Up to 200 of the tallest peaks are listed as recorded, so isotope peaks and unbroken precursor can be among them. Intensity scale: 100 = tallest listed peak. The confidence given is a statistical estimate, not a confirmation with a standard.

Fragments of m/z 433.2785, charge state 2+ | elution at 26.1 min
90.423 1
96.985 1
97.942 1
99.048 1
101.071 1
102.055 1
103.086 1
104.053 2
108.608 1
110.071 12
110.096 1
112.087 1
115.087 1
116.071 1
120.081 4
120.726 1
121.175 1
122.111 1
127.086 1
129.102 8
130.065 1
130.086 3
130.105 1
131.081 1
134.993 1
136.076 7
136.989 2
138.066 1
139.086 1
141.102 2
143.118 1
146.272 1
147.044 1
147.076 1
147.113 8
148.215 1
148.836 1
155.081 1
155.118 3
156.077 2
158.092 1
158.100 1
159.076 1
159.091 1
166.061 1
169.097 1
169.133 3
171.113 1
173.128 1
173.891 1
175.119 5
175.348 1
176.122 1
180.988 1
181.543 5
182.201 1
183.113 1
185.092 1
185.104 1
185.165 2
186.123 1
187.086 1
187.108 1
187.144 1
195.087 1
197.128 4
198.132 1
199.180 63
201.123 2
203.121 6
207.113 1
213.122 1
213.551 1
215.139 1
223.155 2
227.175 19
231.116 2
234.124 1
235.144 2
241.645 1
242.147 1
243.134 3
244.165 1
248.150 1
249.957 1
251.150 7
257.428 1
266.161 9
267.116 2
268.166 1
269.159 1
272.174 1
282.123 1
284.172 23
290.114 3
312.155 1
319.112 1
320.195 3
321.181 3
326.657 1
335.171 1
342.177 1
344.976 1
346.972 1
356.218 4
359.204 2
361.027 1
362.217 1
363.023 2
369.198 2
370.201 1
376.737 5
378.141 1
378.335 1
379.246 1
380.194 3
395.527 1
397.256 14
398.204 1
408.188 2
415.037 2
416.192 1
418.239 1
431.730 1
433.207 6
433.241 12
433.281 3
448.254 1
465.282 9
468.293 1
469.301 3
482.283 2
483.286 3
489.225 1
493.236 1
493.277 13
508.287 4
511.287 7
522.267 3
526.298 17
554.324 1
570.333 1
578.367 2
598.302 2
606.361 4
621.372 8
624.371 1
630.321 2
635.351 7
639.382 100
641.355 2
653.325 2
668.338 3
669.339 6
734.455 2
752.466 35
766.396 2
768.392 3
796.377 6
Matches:
- IIIELHK (0.99)
Modified residues: none
Elemental formula: C41H72N10O10
Calculated mass: 864.5433 Da
Bonds covered: 6 of 6
Taxon: Homo sapiens
Assignments: 102.055 -> imm. E | 110.071 -> imm. H | 129.102 -> y1-H2O | 130.086 -> y1-NH3 | 130.105 -> y1-H2O 13C | 147.113 -> y1 | 199.180 -> a2 | 215.139 -> internal IE-CO | 223.155 -> internal LH-CO | 227.175 -> b2 | 243.134 -> internal IE | 251.150 -> internal LH | 266.161 -> y2-H2O | 284.172 -> y2 | 320.195 -> y5^2+ | 356.218 -> internal IIE | 376.737 -> y6^2+ | 379.246 -> y3-H2O | 380.194 -> internal ELH | 397.256 -> y3 | 433.281 -> precursor^2+ | 469.301 -> b4 | 493.277 -> internal IELH | 508.287 -> y4-H2O | 526.298 -> y4 | 621.372 -> y5-H2O | 639.382 -> y5 | 734.455 -> y6-H2O | 752.466 -> y6
Likely co-fragmented peptide: VMLYPSR (2+, m/z 433.23): 175.119 -> y1 | 231.116 -> b2 | 359.204 -> y3 | 522.267 -> y4 | 635.351 -> y5 | 766.396 -> y6

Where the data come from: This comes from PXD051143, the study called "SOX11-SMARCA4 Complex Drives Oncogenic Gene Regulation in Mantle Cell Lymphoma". The sample was obtained from Homo sapiens. Digestion: trypsin. How were the spectra acquired? On Orbitrap Fusion Lumos, using HCD.